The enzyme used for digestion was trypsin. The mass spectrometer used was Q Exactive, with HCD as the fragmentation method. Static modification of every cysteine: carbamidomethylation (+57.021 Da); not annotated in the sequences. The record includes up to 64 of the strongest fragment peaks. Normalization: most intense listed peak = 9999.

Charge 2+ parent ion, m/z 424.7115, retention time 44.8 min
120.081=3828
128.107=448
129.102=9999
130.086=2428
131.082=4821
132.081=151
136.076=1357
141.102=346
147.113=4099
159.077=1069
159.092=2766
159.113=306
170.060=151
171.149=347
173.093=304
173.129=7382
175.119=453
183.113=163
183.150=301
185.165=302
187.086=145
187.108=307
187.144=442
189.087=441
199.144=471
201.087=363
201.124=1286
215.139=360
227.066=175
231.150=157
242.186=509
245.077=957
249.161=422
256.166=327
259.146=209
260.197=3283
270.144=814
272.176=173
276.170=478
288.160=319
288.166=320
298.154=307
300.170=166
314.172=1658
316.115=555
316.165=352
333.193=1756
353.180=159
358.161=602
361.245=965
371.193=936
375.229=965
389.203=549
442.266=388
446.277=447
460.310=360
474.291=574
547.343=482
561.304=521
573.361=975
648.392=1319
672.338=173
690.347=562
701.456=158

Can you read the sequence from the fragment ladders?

The precursor ion (m/z 424.7115, charge 2+) has a neutral mass of 847.408 Da.

y ions, from the C-terminus, starting at water plus a proton (19.018):
y1 147.113: +128.095 = K
y2 333.193: +186.080 = W
y3 446.277: +113.084 = L/I
y4 561.304: +115.027 = D
y5 690.347: +129.043 = E
Delta mass, final y ion to intact peptide (MH+): 158.07 = a gap that may be A + S, or G + T (this step gives no order)

From these steps alone: <158.07>EDLWK. L stands for leucine or isoleucine, which have the same mass.

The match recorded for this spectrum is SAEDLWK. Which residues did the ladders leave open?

Gap 158.07 -> SA (158.069)
The peptide's calculated mass is 847.408 Da.

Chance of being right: 99%
Marked peaks: [(129.102, "y1-H2O+"), (131.082, "a2+"), (147.113, "y1+"), (159.092, "immonium W"), (130.086, "y1-NH3+"), (333.193, "y2+"), (159.077, "b2+"), (358.161, "int EDL"), (690.347, "y5+"), (316.115, "int AED"), (561.304, "y4+"), (446.277, "y3+"), (316.165, "y2-NH3+"), (672.338, "y5-H2O+")]
Probable second peptide in the scan: SLTSVTLK (2+), giving b2+ 201.124, y2+ 260.197, y3+ 361.245, b4+ 389.203, y4+ 460.310, y5+ 547.343, y6+ 648.392